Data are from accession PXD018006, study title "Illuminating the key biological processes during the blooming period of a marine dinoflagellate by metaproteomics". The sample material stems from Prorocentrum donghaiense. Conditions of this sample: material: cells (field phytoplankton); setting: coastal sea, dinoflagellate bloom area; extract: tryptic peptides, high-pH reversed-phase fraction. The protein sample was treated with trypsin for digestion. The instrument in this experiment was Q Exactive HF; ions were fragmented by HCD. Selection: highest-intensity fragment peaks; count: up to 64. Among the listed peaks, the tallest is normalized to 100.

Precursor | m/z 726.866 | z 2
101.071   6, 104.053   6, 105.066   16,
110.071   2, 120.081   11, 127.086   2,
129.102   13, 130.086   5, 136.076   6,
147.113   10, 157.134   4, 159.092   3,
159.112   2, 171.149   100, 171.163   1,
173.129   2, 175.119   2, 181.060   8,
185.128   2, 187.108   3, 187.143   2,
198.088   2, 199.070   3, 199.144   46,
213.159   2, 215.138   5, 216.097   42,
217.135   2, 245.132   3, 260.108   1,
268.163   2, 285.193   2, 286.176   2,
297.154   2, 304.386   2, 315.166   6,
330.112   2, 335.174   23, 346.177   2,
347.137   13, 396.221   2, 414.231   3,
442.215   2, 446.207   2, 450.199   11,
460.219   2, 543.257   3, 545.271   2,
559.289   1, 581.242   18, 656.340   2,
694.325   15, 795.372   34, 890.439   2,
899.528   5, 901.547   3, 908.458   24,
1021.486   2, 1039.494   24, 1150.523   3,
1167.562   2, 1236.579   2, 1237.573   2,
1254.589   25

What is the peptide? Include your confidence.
{"VVSQMLTLMDGMK": 0.99}

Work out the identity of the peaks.
| m/z | ion |
|---|---|
| 101.071 | immonium Q |
| 104.053 | immonium M |
| 129.102 | y1-H2O |
| 130.086 | y1-NH3 |
| 147.113 | y1 |
| 159.112 | int VS-CO |
| 171.149 | a2 |
| 187.108 | int VS |
| 187.143 | int LT-CO |
| 198.088 | int SQ-H2O |
| 199.144 | b2 |
| 215.138 | int LT |
| 216.097 | int SQ |
| 217.135 | int ML-CO |
| 245.132 | int ML |
| 260.108 | int QM |
| 268.163 | b3-H2O |
| 286.176 | b3 |
| 297.154 | int VSQ-H2O |
| 315.166 | int VSQ |
| 335.174 | y3 |
| 346.177 | int MLT |
| 347.137 | int SQM |
| 396.221 | b4-H2O |
| 414.231 | b4 |
| 446.207 | int VSQM |
| 450.199 | y4 |
| 460.219 | int SQML |
| 545.271 | b5 |
| 581.242 | y5 |
| 694.325 | y6 |
| 795.372 | y7 |
| 890.439 | y8-H2O |
| 908.458 | y8 |
| 1021.486 | y9-H2O |
| 1039.494 | y9 |
| 1150.523 | y10-NH3 |
| 1167.562 | y10 |
| 1236.579 | y11-H2O |
| 1237.573 | y11-H2O isotope |
| 1254.589 | y11 |

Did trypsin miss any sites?
No, none.

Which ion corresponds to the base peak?
m/z 171.149 is a2: the first 2 residues (VV), charge 1+, minus CO.